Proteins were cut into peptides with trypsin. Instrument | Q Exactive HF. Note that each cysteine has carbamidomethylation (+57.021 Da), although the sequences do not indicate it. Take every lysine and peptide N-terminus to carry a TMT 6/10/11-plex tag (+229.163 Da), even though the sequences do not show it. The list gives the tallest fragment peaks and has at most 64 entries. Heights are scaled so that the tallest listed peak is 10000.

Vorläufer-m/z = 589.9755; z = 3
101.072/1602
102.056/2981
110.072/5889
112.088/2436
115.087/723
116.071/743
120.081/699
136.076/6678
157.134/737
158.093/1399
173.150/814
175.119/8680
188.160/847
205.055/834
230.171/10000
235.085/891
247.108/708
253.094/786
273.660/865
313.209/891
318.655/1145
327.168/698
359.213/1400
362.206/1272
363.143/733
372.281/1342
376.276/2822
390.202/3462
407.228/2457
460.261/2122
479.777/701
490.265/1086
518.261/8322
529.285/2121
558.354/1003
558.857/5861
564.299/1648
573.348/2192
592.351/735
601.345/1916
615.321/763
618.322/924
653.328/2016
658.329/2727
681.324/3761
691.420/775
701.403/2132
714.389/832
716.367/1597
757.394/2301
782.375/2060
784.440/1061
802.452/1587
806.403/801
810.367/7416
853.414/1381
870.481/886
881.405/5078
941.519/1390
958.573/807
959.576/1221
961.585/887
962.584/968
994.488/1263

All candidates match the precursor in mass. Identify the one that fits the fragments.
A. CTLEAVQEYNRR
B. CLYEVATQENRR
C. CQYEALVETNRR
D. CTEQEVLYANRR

C
b and y ions that find a matching peak: 3 for A, 2 for B, 9 for C and 2 for D.

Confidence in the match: 99%
Annotation: immonium Q at 101.072; immonium E at 102.056; immonium R-NH3 at 112.088; immonium Y at 136.076; y1-NH3 at 158.093; y1 at 175.119; intact tag at 230.171; y4^2+ at 273.660; y2-H2O at 313.209; a1 at 362.206; b1 at 390.202; y8^2+ at 479.777; a2 at 490.265; b2 at 518.261; y4-NH3 at 529.285; a3 at 653.328; y5-NH3 at 658.329; b3 at 681.324; y6-NH3 at 757.394; a4 at 782.375; b4 at 810.367; a5 at 853.414; y7-NH3 at 870.481; b5 at 881.405; y8-NH3 at 941.519; b6 at 994.488